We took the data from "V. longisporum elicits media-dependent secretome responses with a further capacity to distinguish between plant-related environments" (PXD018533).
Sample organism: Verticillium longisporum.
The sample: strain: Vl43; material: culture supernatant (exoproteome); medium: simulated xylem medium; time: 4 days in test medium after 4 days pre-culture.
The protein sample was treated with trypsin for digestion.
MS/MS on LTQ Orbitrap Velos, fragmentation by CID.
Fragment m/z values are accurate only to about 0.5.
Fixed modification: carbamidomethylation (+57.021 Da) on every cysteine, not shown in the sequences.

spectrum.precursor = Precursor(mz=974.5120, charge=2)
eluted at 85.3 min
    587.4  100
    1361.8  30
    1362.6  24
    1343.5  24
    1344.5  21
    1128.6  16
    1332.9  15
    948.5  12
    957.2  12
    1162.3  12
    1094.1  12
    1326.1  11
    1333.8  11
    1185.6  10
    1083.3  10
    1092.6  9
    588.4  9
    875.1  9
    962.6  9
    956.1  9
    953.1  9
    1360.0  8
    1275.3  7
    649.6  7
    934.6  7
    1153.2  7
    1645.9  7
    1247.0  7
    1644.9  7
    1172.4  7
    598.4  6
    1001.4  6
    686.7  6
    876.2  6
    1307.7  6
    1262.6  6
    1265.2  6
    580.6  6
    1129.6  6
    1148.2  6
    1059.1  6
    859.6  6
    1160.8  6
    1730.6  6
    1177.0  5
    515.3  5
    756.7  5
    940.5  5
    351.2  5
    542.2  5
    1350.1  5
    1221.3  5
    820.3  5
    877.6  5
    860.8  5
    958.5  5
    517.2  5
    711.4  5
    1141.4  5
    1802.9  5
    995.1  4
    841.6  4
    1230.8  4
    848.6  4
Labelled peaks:
m/z 587.4: y6
m/z 686.7: y7
m/z 1128.6: y11
m/z 1332.9: y13
m/z 820.3: b9
m/z 934.6: b10
m/z 1262.6: b13
m/z 1361.8: b14
m/z 598.4: b7-H2O
m/z 1129.6: y11+i
m/z 1333.8: y13+i
m/z 1362.6: b14+i
Best match: TVAGSSLGFNINTVPNTGAK
Certainty: 90%
Lower-ranked matches: none in contention
Elemental formula: C84H138N24O29
Monoisotopic mass: 1947.0062 Da
Explained intensity: 38%
Neutral mass: 1947.009 Da